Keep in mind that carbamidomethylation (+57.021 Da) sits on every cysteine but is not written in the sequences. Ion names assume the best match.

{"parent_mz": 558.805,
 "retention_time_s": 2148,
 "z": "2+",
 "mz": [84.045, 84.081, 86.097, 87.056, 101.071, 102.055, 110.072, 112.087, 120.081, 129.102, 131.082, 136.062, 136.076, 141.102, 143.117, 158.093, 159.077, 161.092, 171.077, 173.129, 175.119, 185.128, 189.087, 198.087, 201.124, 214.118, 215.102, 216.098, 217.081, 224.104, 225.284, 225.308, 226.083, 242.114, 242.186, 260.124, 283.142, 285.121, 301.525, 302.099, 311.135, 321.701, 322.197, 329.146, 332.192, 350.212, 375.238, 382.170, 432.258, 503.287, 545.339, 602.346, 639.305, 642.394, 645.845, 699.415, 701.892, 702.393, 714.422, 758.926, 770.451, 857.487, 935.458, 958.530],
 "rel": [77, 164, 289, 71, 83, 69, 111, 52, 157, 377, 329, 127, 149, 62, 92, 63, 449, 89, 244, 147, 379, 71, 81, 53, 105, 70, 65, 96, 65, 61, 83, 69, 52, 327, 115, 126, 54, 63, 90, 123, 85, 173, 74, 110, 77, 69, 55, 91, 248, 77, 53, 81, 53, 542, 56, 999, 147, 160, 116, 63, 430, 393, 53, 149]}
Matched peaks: 175.12 y1, 375.24 y3, 432.26 y4, 545.34 y5, 642.39 y6, 321.70 y6++, 699.42 y7, 350.21 y7++, 770.45 y8, 857.49 y9, 958.53 y10, 159.08 b2, 260.12 b3, 158.09 y1-NH3, 242.11 b3-H2O, 329.15 b4-H2O, 131.08 a2, 161.09 int(TS-CO), 171.08 int(TS-H2O), 173.13 int(SL-CO), 189.09 int(TS), 198.09 int(SAG-H2O), 201.12 int(SL), 216.10 int(SAG), 86.10 imm L/I, 112.09 imm R-NH3
What it could be: {"SATSAGPLGSLR": "99%"}
Mods: none
Chemical formula: C46H81N15O17
Calculated monoisotopic mass: 1115.5935 Da
Intensity explained: 62%
Backbone bonds with an ion: 9 of 11
Precursor neutral mass: 1115.595 Da
Order not fixed by the main ion series: S1-A2, S10-L11

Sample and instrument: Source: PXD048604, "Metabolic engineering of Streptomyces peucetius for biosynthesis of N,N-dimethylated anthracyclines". The material is from Streptomyces peucetius subsp. caesius. Protease: trypsin. How were the spectra acquired? On Q Exactive HF, using HCD.